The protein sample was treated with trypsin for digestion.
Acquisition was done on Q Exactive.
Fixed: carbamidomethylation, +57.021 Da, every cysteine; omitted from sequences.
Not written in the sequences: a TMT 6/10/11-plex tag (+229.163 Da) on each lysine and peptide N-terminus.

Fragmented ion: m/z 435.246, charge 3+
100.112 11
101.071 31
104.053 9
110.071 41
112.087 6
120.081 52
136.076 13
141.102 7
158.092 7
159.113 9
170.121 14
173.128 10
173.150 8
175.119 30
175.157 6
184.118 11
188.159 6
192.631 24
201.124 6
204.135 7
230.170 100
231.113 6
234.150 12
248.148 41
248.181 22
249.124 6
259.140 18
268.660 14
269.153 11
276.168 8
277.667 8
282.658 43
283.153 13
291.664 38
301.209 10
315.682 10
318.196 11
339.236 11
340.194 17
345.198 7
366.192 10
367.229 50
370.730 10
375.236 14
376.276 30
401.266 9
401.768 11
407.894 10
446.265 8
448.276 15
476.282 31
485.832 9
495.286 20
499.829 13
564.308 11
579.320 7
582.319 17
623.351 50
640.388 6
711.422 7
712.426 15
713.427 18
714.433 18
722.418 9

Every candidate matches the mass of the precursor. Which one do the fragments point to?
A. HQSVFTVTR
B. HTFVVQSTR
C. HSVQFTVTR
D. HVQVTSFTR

A, peptide HQSVFTVTR. b and y ions with a match: 12 for A, 5 for B, 7 for C and 4 for D.

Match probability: 90%
Fragment annotation:
intact tag: 230.170
immonium F: 120.081
b1: 367.229
y5: 623.351
b3-H2O^2+: 282.658
b2^2+: 248.148
immonium H: 110.071
b3^2+: 291.664
y4: 476.282
immonium Q: 101.071
y1: 175.119
b2: 495.286
y2-NH3: 259.140
b3: 582.319
y3: 375.236
b3-NH3^2+: 283.153
b1^2+: 184.118
b3-H2O: 564.308
a1: 339.236
int. TV-CO: 173.128
y6: 722.418
y2: 276.168
y1-NH3: 158.092
int. FT-H2O: 231.113
int. TV: 201.124
immonium R-NH3: 112.087
int. FT: 249.124